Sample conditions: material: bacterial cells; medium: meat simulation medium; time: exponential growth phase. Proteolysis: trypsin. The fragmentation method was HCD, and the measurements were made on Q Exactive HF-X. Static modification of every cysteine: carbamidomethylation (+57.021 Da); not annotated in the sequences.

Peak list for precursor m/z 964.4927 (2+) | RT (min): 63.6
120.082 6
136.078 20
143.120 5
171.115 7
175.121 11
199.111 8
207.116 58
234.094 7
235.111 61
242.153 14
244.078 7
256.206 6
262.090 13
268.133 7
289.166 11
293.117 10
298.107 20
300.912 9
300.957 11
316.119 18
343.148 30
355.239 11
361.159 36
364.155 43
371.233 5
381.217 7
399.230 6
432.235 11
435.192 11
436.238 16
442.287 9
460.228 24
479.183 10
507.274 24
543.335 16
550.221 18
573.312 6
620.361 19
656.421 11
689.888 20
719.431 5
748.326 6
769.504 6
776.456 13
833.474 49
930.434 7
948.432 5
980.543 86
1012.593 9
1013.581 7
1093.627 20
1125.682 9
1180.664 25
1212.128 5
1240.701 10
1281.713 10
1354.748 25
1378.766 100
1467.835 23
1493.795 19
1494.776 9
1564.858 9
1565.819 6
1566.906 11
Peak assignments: 175.121 [y1]; 289.166 [y2]; 436.238 [y3]; 507.274 [y4]; 620.361 [y5]; 719.431 [y6]; 776.456 [y7]; 833.474 [y8]; 980.543 [y9]; 1093.627 [y10]; 1180.664 [y11]; 1281.713 [y12]; 1378.766 [y13]; 689.888 [y13++]; 1493.795 [y14]; 235.111 [b2]; 364.155 [b3]; 435.192 [b4]; 550.221 [b5]; 748.326 [b7]; 930.434 [b9-H2O]; 207.116 [a2]; 171.115 [int(PT-CO)]; 199.111 [int(PT)]; 293.117 [int(YE)]; 298.107 [int(EAD-H2O)]; 316.119 [int(EAD)]; 399.230 [int(PTSI)]; 479.183 [int(YEAD)]; 120.082 [immonium F]; 136.078 [immonium Y]
Best candidate: AYEADPTSIFGGVLAFNR - very high
Modified residues: none | Molecular formula: C88H130N22O27 | Calculated mass: 1926.9476 Da | Error: +12.1 ppm | Explained intensity: 66% | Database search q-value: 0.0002 | Protein: Bifunctional purine biosynthesis protein PurH (purH, A0A2X0QCJ1) | Taxon: Brochothrix thermosphacta | Observed mass: 1926.971 Da